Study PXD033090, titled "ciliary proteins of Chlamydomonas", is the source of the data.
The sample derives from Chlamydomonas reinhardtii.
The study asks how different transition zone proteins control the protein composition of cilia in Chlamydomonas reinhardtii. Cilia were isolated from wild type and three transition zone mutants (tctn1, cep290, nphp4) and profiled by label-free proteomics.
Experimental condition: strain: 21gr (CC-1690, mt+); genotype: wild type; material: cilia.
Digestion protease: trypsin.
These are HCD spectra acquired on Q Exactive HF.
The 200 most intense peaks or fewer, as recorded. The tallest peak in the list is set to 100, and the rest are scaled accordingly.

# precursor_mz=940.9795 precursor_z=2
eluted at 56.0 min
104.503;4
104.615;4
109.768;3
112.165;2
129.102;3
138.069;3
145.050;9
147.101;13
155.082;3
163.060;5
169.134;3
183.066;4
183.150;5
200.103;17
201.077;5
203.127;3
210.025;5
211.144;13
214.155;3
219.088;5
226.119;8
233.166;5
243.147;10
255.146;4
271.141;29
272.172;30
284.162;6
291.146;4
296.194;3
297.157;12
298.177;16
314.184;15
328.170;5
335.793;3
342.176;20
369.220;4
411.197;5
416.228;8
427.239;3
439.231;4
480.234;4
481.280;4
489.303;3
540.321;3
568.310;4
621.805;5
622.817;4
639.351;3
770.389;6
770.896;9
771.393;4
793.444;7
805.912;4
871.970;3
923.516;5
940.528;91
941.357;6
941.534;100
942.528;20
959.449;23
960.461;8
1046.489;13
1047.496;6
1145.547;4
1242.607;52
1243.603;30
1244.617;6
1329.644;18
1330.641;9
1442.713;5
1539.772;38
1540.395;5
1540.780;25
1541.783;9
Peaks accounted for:
| m/z | ion |
|---|---|
| 416.228 | y4 |
| 959.449 | y11 |
| 480.234 | y11^2+ |
| 1046.489 | y12 +S |
| 1145.547 | y13 +V |
| 1242.607 | y14 +P |
| 621.805 | y14^2+ |
| 1329.644 | y15 +S |
| 1442.713 | y16 +L |
| 1539.772 | y17 +P |
| 770.389 | y17^2+ |
| 805.912 | y18^2+ +A |
| 200.103 | b3 +AGA |
| 271.141 | b4 +A |
| 342.176 | b5 +A |
| 439.231 | b6 +P |
| 639.351 | b8 +LS |
| 243.147 | a4 |
| 314.184 | a5 |
| 183.150 | internal PL-28 |
| 211.144 | internal PL |
| 284.162 | internal SPV |
| 298.177 | internal PLS |
| 770.896 | y17^2+ iso1 |
| 771.393 | y17^2+ iso2 |
| 960.461 | y11 iso1 |
| 1047.496 | y12 iso1 |
| 1243.603 | y14 iso1 |
| 1330.641 | y15 iso1 |
| 1540.780 | y17 iso1 |
| 1541.783 | y17 iso2 |
First choice: AGAAAPLSPVSPSGSGASPSGR
Chance of being right: 0.90
Other possibilities: nothing close
Modifications: none
Formula: C78H129N25O29
Share of listed intensity explained: 50%
Protein match: Leucine-rich repeat-containing protein 51 (CHLRE_03g174250v5, A8IE76)
Organism: Chlamydomonas reinhardtii
Observed mass: 1879.944 Da
Order not fixed by the main ion series: A1-A3, P12-S18, P19-R22